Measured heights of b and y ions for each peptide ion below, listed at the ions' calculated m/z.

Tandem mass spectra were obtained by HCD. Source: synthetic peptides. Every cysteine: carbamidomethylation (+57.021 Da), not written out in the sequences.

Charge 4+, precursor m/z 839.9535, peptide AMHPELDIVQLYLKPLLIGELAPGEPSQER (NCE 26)
175.119 3.5% = y1
304.162 1.7% = y2
308.656 1.2% = y5 2+
340.144 4.1% = b3
450.215 62.4% = y8 2+
485.733 7.8% = y9 2+
503.755 3.2% = b9 2+
567.784 6.8% = b10 2+
616.305 19.3% = y5
624.326 7.0% = b11 2+
696.736 2.3% = b18 3+
705.858 7.1% = b12 2+
715.743 3.4% = b19 3+
745.348 2.0% = y6
758.757 2.9% = b20 3+
762.400 4.1% = b13 2+
796.452 1.8% = b21 3+
802.369 8.7% = y7
817.460 2.2% = y22 3+
826.447 3.8% = b14 2+
899.422 100.0% = y8
907.434 6.7% = b8
931.516 4.8% = b16 2+
970.459 10.6% = y9
988.058 13.7% = b17 2+
1006.503 6.4% = b9
1044.600 9.8% = b18 2+
1061.565 2.7% = b29 3+
1073.111 4.8% = b19 2+
1134.561 5.7% = b10
1137.632 29.3% = b20 2+
1194.174 2.9% = b21 2+
1229.693 7.9% = b22 2+
1247.645 5.5% = b11
1410.709 2.9% = b12
1523.793 3.7% = b13

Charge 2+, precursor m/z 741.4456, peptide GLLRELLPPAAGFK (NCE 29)
147.113 18.9% = y1
171.113 1.3% = b2
294.181 14.4% = y2
351.203 23.1% = y3
422.240 18.6% = y4
440.298 4.1% = b4
446.784 10.2% = b8 2+
493.277 3.6% = y5
495.311 5.7% = b9 2+
530.829 7.1% = b10 2+
566.348 5.3% = b11 2+
569.341 3.1% = b5
590.330 12.5% = y6
594.859 10.8% = b12 2+
656.393 1.2% = y12 2+
668.393 4.3% = b13 2+
682.425 10.1% = b6
687.382 83.9% = y7
795.509 100.0% = b7
800.466 6.9% = y8
892.561 7.6% = b8
913.551 2.9% = y9
1042.593 2.8% = y10
1060.651 16.2% = b10
1131.688 18.0% = b11
1188.710 27.1% = b12
1335.778 13.4% = b13

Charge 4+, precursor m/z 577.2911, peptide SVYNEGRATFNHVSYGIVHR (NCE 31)
156.593 0.6% = y2 2+
175.119 8.2% = y1
187.108 18.0% = b2
206.127 0.8% = y3 2+
312.178 6.0% = y2
350.171 0.9% = b3
411.246 4.8% = y3
465.761 1.2% = y8 2+
524.330 1.2% = y4
534.291 4.0% = y9 2+
571.969 4.6% = y15 3+
581.352 8.5% = y5
614.983 3.8% = y16 3+
620.291 1.0% = b11 2+
652.998 16.4% = y17 3+
688.821 7.2% = b12 2+
707.352 100.0% = y18 3+
738.355 1.2% = b13 2+
740.375 8.0% = y19 3+
744.415 12.4% = y6
831.447 42.2% = y7
930.516 9.1% = y8

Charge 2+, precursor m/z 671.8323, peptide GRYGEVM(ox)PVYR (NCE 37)
175.119 100.0% = y1
214.130 35.5% = b2
331.666 3.9% = b6 2+
338.182 16.8% = y2
377.193 4.7% = b3
405.184 7.2% = b7 2+
434.215 4.6% = b4
437.251 3.5% = y3
534.303 63.4% = y4
563.257 46.0% = b5
662.326 37.1% = b6
681.339 8.7% = y5
780.407 5.7% = y6
809.361 27.5% = b7
909.450 2.4% = y7
966.471 8.4% = y8
1005.482 3.3% = b9
1129.535 4.1% = y9

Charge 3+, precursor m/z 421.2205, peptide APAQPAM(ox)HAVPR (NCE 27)
169.097 24.7% = b2
175.119 1.9% = y1
186.124 1.1% = y3 2+
240.134 5.6% = b3
272.172 11.0% = y2
290.172 6.3% = y5 2+
363.689 4.6% = y6 2+
368.193 6.4% = b4
371.240 10.9% = y3
399.208 4.6% = y7 2+
410.692 6.0% = b8 2+
442.277 17.0% = y4
446.211 1.9% = b9 2+
447.734 100.0% = y8 2+
465.246 2.2% = b5
495.745 0.4% = b10 2+
511.764 4.9% = y9 2+
536.283 1.3% = b6
547.282 20.9% = y10 2+
579.336 10.2% = y5
595.809 8.9% = y11 2+
683.318 1.2% = b7
726.372 1.8% = y6
797.409 1.4% = y7
820.377 0.2% = b8
894.461 15.9% = y8
1022.520 0.2% = y9

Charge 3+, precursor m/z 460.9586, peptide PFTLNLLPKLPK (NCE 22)
147.113 3.5% = y1
244.166 9.0% = y2
245.128 11.1% = b2
291.702 17.3% = y5 2+
346.176 1.9% = b3
348.244 2.4% = y6 2+
357.250 3.6% = y3
459.260 2.1% = b4
485.345 1.6% = y4
518.350 5.4% = y9 2+
568.874 45.8% = y10 2+
573.303 26.1% = b5
582.397 100.0% = y5
617.882 1.9% = b11 2+
642.408 29.2% = y11 2+
686.387 51.9% = b6
695.481 5.9% = y6
799.471 3.0% = b7
808.565 1.9% = y7
922.608 1.6% = y8

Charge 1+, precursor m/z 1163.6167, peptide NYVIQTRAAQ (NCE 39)
147.076 5.6% = y1
218.114 4.7% = y2
278.114 85.0% = b2
289.151 3.4% = y3
377.182 100.0% = b3
445.252 6.9% = y4
490.266 10.5% = b4
546.299 7.0% = y5
674.358 3.0% = y6
719.372 3.5% = b6
787.442 2.9% = y7
875.473 12.4% = b7
1017.548 3.3% = b9